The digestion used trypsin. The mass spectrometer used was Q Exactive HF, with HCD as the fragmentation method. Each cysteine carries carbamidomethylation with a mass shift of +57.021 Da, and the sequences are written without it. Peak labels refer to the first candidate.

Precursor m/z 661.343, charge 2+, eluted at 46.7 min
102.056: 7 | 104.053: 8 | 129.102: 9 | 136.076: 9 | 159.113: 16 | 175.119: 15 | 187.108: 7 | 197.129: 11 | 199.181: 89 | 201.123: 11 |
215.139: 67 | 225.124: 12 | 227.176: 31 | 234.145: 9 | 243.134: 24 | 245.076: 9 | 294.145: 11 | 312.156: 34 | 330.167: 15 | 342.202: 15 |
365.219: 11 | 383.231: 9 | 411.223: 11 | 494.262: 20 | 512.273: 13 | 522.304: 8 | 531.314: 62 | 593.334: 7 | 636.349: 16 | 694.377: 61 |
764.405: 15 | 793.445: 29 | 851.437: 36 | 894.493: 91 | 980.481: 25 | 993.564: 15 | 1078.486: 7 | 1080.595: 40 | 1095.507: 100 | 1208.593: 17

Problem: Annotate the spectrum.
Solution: {"y9": 1095.507, "a2": 199.181, "y7": 851.437, "b2": 227.176, "y8": 980.481, "y10": 1208.593, "y5": 636.349, "y1": 175.119, "b3": 342.202, "y6": 764.405, "y4": 522.304, "Imm-E": 102.056, "y9-NH3": 1078.486}

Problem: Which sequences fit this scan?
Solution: ILDESQNSFLR, almost certain, 99%
Likely also present: ELSVTVYPTVSK, charge 2, m/z 661.87; its peaks: y2 234.145, b2 243.134, b3 330.167, y5 531.314, y6 694.377, y7 793.445, y8 894.493, y9 993.564, y10 1080.595